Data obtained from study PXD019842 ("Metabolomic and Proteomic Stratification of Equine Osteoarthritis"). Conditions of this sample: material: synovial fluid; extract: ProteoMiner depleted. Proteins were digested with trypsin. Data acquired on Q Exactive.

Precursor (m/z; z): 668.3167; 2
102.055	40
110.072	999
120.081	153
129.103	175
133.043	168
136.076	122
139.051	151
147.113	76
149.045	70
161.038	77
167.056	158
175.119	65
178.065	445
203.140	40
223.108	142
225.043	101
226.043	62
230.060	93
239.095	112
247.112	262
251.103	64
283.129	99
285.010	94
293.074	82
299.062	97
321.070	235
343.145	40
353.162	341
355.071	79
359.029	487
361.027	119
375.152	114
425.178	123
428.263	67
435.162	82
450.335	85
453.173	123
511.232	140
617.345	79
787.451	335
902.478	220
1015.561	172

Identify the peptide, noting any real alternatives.
C(+57.02)C(+57.02)LDGLTRLPM 0.99

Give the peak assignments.
133.04 a1 | 247.11 y2 | 293.07 a2 | 321.07 b2 | 428.26 GLTR internal | 617.35 y5 | 787.45 y7 | 902.48 y8 | 1015.56 y9